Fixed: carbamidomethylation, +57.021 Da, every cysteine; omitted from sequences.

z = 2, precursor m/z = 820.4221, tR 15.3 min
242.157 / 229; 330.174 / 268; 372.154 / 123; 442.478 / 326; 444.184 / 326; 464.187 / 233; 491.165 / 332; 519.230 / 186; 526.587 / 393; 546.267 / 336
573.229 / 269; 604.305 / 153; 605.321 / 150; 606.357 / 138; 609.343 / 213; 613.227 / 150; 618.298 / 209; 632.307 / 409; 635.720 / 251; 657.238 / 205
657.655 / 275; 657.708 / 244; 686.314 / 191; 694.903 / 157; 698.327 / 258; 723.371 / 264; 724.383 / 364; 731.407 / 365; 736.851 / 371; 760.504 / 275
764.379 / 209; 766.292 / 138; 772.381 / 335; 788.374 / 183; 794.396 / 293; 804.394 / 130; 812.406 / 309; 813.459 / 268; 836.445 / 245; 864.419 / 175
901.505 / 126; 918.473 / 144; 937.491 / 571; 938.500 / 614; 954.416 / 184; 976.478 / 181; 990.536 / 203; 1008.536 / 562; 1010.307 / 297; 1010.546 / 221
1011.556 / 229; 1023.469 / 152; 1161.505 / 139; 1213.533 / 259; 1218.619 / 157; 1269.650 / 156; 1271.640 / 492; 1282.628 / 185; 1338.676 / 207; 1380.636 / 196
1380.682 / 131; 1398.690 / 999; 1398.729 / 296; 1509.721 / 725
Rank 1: IQENFATLDYQGIK (confidence 99%)
Chemical formula: C74H114N18O24 | Theoretical neutral mass: 1638.8253 Da | Precursor error: +2.6 ppm | Share of listed intensity explained: 33% | Bond coverage: 7 of 13 | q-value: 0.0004 | Stretches of unproven order: I1-Q2, N4-F5, D9-G12, I13-K14
Matched peaks: internal QEN = 372.154, a5 = 604.305, b5 = 632.307, b6-NH3 = 686.314, y6 = 723.371, b7 = 804.394, y7 = 836.445, y8 = 937.491, y8 isotope = 938.500, y9-H2O = 990.536, y9 = 1008.536, y11 = 1269.650, b12 = 1380.636, y12-H2O = 1380.682, y12 = 1398.690, y13-NH3 = 1509.721

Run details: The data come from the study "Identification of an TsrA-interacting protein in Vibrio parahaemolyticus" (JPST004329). Sample details: organism: Vibrio parahaemolyticus; strain: RIMD2210633. The digesting enzyme was trypsin.